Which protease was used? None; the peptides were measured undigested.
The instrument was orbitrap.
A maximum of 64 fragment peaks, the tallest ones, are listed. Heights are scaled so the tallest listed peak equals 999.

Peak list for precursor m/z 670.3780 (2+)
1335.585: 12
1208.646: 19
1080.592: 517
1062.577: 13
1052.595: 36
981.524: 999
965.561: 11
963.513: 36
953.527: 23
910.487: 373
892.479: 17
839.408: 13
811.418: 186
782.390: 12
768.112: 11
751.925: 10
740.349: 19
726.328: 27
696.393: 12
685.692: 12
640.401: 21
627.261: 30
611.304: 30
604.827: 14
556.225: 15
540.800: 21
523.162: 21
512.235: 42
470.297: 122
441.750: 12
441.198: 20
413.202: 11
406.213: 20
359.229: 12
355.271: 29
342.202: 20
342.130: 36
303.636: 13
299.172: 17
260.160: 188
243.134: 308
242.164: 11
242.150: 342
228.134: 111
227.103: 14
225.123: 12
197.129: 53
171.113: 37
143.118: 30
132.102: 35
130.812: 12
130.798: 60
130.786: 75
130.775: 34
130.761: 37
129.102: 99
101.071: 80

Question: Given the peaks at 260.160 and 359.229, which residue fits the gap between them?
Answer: Taking the difference yields 99.069, in agreement with valine (V), residue mass 99.068.

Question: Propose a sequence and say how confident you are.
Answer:
* KLLDPEDVAVQL	99%

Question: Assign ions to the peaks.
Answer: 101.07 immonium Q, 132.10 y1, 143.12 internal-VA-CO, 171.11 internal-VA, 227.10 internal-PE, 228.13 internal-VQ, 242.15 y2-H2O, 243.13 y2-NH3, 260.16 y2, 299.17 internal-AVQ, 342.13 internal-DPE, 342.20 y3-NH3, 355.27 b3, 359.23 y3, 406.21 b7++, 441.20 internal-PEDV, 470.30 b4, 512.24 internal-PEDVA, 540.80 b10++, 604.83 b11++, 611.30 internal-PEDVAV, 696.39 b6, 811.42 b7, 892.48 b8-H2O, 910.49 b8, 953.53 a9, 963.51 b9-H2O, 981.52 b9, 1052.60 a10, 1062.58 b10-H2O, 1080.59 b10, 1208.65 b11

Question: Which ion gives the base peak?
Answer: The ion b9 gives the peak at m/z 981.524; it corresponds to the first 9 residues (KLLDPEDVA), charge 1+.